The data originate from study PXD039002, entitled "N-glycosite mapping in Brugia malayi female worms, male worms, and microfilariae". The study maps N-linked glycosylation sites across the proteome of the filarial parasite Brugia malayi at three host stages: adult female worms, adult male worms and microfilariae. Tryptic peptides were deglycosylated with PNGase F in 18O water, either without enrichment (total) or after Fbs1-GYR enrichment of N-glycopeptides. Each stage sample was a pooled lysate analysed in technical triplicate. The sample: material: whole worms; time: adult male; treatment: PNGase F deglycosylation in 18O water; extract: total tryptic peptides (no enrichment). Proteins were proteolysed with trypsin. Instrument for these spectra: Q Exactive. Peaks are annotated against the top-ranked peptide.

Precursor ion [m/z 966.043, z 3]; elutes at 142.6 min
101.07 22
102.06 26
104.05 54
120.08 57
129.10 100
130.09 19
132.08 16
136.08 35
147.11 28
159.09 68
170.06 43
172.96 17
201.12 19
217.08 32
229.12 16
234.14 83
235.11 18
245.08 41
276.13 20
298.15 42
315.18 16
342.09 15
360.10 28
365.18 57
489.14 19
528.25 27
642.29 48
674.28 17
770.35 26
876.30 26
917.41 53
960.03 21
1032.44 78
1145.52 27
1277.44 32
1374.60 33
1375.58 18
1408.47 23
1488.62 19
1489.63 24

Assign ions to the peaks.
147.11 (y_1), 234.14 (y_2), 365.18 (y_3), 528.25 (y_4), 642.29 (y_5), 770.35 (y_6), 917.41 (y_7), 1032.44 (y_8), 1145.52 (y_9), 1374.60 (y_12), 1488.62 (y_13), 315.18 (b_2), 674.28 (b_5), 1277.44 (b_10), 1408.47 (b_11), 876.30 (b_15^2+), 129.10 (y_1-H2O), 130.09 (y_1-NH3), 298.15 (b_2-NH3), 960.03 (precursor-H2O^3+), 201.12 (int. DL-CO), 217.08 (int. DE-CO), 229.12 (int. DL), 245.08 (int. DE), 276.13 (int. FQ), 342.09 (int. DED-H2O), 360.10 (int. DED), 489.14 (int. DEDE), 101.07 (Imm-Q), 102.06 (Imm-E), 104.05 (Imm-M), 120.08 (Imm-F), 136.08 (Imm-Y), 159.09 (Imm-W), 1489.63 (y_13 M+1)

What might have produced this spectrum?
{"WKDEDEDEDDMNGGDLDFQNYMSK": "firm, 99%"}

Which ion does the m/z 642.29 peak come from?
You are looking at y_5 at m/z 642.29, which corresponds to the last 5 residues (NYMSK), charge 1+.

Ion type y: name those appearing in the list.
y1, y2, y3, y4, y5, y6, y7, y8, y9, y12 and y13.

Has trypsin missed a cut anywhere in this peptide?
Missed after K2; count 1.

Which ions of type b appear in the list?
b2, b5, b10, b11 and b15.